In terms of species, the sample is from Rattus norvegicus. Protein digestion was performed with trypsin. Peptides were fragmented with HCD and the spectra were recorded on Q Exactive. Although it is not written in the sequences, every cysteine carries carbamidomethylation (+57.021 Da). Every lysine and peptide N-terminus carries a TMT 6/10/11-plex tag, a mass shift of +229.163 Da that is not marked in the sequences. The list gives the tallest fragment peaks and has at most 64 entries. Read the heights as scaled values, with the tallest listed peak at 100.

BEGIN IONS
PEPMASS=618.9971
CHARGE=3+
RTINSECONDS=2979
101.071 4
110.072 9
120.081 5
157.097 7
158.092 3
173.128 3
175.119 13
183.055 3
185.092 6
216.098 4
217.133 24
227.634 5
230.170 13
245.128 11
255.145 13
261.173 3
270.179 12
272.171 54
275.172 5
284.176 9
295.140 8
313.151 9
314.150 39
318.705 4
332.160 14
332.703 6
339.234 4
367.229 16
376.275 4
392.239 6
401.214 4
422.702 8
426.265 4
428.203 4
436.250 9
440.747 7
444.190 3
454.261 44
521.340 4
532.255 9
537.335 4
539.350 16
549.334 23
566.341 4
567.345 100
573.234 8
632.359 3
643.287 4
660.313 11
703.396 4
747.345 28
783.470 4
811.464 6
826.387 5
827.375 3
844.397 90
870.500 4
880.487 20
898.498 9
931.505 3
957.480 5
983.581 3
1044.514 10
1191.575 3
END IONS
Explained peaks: immonium Q at 101.071, immonium H at 110.072, immonium F at 120.081, PS-CO internal at 157.097, y1-NH3 at 158.092, y1 at 175.119, PS internal at 185.092, SQ internal at 216.098, PF-CO internal at 217.133, b2++ at 227.634, cleaved tag at 230.170, PF internal at 245.128, y2-NH3 at 255.145, y2 at 272.171, b3-H2O++ at 275.172, b3++ at 284.176, PSQ-H2O internal at 295.140, PSQ internal at 313.151, PFS-H2O internal at 314.150, PFS internal at 332.160, b4++ at 332.703, a1 at 339.234, b1 at 367.229, y3 at 401.214, y7++ at 422.702, a2 at 426.265, b2-H2O at 436.250, b6-H2O++ at 440.747, PSQM internal at 444.190, b2 at 454.261, y4 at 532.255, a3 at 539.350, b3-H2O at 549.334, b3 at 567.345, PSQME internal at 573.234, y5-NH3 at 643.287, y5 at 660.313, y6 at 747.345, a5 at 783.470, b5 at 811.464, y7-H2O at 826.387, y7-NH3 at 827.375, y7 at 844.397, a6 at 870.500, b6-H2O at 880.487, b6 at 898.498, y8 at 957.480, y9 at 1044.514, y10 at 1191.575
Potential peptides:
1. HSLPFSLPSQMEPR: 99%
Elemental formula: C80[13C]4H132N21[15N]O23S; Calculated mass: 1853.9661 Da; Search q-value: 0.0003; Protein match: E3 ubiquitin-protein ligase CBL (Cbl, A0A8I6G3R2); Observed mass: 1853.969 Da; Order not fixed by the main ion series: none